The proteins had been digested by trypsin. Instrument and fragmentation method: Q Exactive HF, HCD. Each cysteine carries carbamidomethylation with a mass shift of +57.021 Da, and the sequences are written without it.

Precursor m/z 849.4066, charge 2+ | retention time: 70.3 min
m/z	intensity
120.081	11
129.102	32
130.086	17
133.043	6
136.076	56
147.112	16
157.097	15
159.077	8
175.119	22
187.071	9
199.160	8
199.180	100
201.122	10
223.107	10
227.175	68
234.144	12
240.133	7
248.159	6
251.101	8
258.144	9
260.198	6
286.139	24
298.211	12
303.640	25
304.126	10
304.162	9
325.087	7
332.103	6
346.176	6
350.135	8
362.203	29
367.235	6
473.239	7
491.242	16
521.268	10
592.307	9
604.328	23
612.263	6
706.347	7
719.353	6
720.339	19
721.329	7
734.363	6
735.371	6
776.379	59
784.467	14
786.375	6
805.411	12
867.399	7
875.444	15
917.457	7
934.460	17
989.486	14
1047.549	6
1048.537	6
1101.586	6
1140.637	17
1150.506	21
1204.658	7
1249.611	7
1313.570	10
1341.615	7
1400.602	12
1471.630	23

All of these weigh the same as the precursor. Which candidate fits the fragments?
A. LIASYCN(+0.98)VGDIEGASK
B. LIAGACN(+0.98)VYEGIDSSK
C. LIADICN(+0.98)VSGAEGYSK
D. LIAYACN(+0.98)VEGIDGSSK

LIASYCN(+0.98)VGDIEGASK, labeled A. Series b and y, matched ions: 14 for A, 6 for B, 6 for C and 6 for D.

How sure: high
Assignments:
a2+: 199.180
b2+: 227.175
y8+: 776.379
imm(Y): 136.076
y1-H2O+: 129.102
y4+: 362.203
internal GDI: 286.139
y14+: 1471.630
y6+: 604.328
y11+: 1150.506
y1-NH3+: 130.086
y5+: 491.242
y1+: 147.112
y9+: 875.444
internal VG: 157.097
y13+: 1400.602
y2+: 234.144
b3+: 298.211
internal SY-CO: 223.107
y12+: 1313.570
internal EG: 187.071
internal AS: 159.077
internal SY: 251.101
y5-H2O+: 473.239
y7+: 719.353
b4-H2O+: 367.235
imm(C(cam)): 133.043